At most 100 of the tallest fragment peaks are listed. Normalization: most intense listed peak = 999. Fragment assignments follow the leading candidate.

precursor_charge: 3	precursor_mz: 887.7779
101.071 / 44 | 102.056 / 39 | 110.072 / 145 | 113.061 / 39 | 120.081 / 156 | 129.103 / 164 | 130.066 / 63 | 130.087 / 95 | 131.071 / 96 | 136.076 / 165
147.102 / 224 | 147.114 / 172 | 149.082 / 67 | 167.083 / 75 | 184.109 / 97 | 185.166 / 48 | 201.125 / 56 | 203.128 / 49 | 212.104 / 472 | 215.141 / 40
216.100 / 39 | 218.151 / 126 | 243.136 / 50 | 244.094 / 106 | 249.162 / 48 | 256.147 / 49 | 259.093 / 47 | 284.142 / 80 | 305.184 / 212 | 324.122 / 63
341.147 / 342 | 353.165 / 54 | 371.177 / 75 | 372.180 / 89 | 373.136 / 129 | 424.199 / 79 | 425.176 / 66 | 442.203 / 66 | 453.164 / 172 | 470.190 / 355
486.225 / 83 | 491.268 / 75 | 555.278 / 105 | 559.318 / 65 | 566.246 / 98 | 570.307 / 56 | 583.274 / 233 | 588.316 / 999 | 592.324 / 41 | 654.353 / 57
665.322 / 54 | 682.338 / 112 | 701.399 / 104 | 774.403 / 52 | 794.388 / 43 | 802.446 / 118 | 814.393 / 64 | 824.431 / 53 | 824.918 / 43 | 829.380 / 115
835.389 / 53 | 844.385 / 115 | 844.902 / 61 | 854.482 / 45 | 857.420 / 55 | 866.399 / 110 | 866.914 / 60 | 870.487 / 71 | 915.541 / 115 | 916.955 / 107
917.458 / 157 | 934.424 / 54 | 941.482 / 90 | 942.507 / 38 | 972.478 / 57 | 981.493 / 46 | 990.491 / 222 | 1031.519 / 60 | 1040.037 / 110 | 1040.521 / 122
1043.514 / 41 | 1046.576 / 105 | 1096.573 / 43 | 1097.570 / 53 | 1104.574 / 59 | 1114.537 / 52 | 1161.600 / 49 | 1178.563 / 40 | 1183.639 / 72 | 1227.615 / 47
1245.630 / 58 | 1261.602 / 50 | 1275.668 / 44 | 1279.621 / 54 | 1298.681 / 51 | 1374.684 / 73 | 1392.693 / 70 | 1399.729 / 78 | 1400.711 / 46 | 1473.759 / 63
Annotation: imm(Q) = 101.071; imm(E) = 102.056; imm(H) = 110.072; imm(F) = 120.081; y(1)-H2O = 129.103; y(1)-NH3 = 130.087; y(1) = 147.114; a(2) = 184.109; y(2)-NH3 = 201.125; b(2) = 212.104; int. LT = 215.141; int. NE-CO = 216.100; y(2) = 218.151; int. EL = 243.136; int. NE = 244.094; int. PW-CO = 256.147; int. EE = 259.093; int. PW = 284.142; y(3) = 305.184; b(3)-NH3 = 324.122; b(3) = 341.147; int. EEL = 372.180; int. NEE = 373.136; b(4)-NH3 = 453.164; b(4) = 470.190; int. NEEL = 486.225; y(4) = 491.268; a(5) = 555.278; b(5)-NH3 = 566.246; y(5)-H2O = 570.307; b(5) = 583.274; y(5) = 588.316; y(10)²⁺ = 592.324; a(6) = 654.353; b(6)-NH3 = 665.322; b(6) = 682.338; y(6) = 701.399; y(7) = 802.446; y(14)²⁺ = 824.431; y(8) = 915.541; y(16)²⁺ = 916.955; y(16)²⁺ 13C = 917.458; y(17)-H2O²⁺ = 981.493; y(17)²⁺ = 990.491; y(18)-NH3²⁺ = 1031.519; y(18)²⁺ = 1040.037; y(9) = 1046.576; y(19)²⁺ = 1096.573; y(10) = 1183.639; y(11) = 1298.681; y(12) = 1399.729
Potential peptides:
  PNEELVFGQTFTDHMLTIPWSAK - very high
Chemical formula: C122H181N29O36S
Calculated monoisotopic mass: 2660.2945 Da
Precursor error: +6.5 ppm
Matched intensity: 67%

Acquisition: The sample is from Saccharomyces cerevisiae. Conditions of this sample: material: mitochondria; genotype: wild type; method: Orbitrap Exploris 480, DDA positive mode. Digestion: trypsin. Ion dissociation was performed by HCD.